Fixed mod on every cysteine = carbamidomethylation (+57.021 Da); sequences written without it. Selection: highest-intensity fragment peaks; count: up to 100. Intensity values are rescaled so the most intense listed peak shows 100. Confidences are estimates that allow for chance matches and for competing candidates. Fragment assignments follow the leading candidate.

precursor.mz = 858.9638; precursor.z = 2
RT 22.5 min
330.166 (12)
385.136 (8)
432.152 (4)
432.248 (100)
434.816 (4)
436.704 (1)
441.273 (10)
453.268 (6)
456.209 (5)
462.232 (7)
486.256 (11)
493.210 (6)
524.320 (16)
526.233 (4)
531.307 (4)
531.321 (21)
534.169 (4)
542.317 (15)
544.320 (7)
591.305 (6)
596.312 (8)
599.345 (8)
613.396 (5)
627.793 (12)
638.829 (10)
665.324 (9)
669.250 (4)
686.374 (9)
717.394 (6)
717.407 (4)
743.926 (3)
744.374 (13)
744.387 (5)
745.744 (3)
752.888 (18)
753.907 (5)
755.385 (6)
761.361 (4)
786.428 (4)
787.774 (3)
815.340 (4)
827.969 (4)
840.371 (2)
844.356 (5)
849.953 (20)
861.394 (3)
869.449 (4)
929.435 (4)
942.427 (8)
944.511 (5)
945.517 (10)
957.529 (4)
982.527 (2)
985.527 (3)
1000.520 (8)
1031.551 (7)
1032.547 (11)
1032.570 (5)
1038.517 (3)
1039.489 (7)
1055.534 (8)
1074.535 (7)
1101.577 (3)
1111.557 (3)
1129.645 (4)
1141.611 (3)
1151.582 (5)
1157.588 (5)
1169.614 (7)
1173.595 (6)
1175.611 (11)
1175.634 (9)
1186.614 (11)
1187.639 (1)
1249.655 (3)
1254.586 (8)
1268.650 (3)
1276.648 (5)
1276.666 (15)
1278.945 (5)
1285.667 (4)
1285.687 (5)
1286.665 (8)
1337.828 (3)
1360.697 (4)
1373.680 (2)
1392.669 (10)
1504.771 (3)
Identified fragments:
432.248 → y4
531.307 → y5
717.394 → y6
944.511 → y8
1031.551 → y9
1175.611 → y11
1276.648 → y12
638.829 → y12²⁺
1504.771 → y14
752.888 → y14²⁺
441.273 → b4
542.317 → b5
599.345 → b6
686.374 → b7
1000.520 → b10
1186.614 → b11
1285.687 → b12
1101.577 → y10-NH3
1157.588 → y11-H2O
1373.680 → y13-H2O
744.374 → y14-NH3²⁺
755.385 → b8-H2O
869.449 → b9-H2O
982.527 → b10-H2O
1268.650 → b12-NH3
849.953 → precursor-H2O²⁺
330.166 → internal-LDT
Top hit: VILDTGSSNLWVPSTK
Conf.: 0.99
Chemical formula: C77H125N19O25; Mass error: +2.1 ppm; Explained intensity: 45%; Cleavages seen: 9 of 15; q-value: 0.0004

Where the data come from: The study's record names Pichia kudriavzevii and Pichia kluyveri. Conditions of this sample: material: cells from culture; treatment: mono-culture. Proteolysis was carried out with trypsin. Measured on timsTOF Pro.